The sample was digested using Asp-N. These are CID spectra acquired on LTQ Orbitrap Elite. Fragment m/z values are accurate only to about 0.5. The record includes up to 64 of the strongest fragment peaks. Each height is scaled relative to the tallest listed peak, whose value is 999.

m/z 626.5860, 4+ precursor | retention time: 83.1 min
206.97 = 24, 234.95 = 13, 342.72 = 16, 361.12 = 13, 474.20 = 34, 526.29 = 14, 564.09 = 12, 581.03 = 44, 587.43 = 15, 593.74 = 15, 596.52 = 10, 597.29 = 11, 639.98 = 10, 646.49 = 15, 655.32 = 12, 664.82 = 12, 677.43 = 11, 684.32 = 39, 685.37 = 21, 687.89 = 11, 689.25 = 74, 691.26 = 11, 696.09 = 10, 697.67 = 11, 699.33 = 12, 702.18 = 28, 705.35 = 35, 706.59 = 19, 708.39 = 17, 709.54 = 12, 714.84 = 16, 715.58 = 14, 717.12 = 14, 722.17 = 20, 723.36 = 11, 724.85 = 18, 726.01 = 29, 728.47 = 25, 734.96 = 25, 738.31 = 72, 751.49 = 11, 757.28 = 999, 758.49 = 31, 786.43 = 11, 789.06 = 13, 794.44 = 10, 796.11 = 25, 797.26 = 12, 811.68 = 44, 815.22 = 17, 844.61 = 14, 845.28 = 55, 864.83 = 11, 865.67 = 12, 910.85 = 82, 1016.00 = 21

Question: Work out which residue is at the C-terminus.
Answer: The residue is arginine (R).

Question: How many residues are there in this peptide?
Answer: Length: 22 residues.

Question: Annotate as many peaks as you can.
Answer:
y_4	474.20
y_6 +PI	684.32
y_18^3+	689.25
y_19^3+ +F	738.31
y_20^3+ +G	757.28
y_21^3+ +Y	811.68
b_15^2+	845.28
b_16^2+ +M	910.85
a_2	206.97
y_6 M+1	685.37

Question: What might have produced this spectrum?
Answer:
- AYGFERPSAIQQRAIMPILGER [0.99]

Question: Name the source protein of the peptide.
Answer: ATP-dependent RNA helicase eIF4A (tif1, P47943), residues 36 to 57.

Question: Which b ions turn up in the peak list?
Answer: b15 and b16.

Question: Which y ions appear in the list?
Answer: y4, y6, y18, y19, y20 and y21.